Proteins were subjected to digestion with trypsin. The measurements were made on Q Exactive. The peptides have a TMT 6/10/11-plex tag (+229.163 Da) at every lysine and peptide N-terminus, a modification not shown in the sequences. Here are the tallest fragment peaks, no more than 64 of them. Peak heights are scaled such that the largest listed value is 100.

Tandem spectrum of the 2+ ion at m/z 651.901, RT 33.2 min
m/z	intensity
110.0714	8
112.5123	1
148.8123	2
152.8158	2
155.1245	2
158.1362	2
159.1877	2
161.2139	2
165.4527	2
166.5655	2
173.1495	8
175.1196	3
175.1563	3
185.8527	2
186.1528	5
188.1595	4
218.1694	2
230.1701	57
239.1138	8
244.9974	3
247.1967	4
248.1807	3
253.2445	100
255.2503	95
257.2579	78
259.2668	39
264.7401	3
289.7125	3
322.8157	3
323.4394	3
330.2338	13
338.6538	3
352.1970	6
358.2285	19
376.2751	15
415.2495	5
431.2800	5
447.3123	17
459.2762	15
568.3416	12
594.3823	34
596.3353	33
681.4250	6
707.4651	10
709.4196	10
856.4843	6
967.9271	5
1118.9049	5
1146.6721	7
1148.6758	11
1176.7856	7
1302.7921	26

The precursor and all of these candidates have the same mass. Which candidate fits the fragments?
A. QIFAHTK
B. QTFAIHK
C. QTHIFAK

C

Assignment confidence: 0.99
Matched peaks:
y1: 376.2751
y2: 447.3123
y3: 594.3823
y4: 707.4651
b1: 358.2285
b2: 459.2762
b3: 596.3353
b4: 709.4196
b5: 856.4843
a1: 330.2338
a2: 431.2800
a3: 568.3416
a4: 681.4250
p: 1302.7921
int(THI): 352.1970
imm H: 110.0714
cleaved tag: 230.1701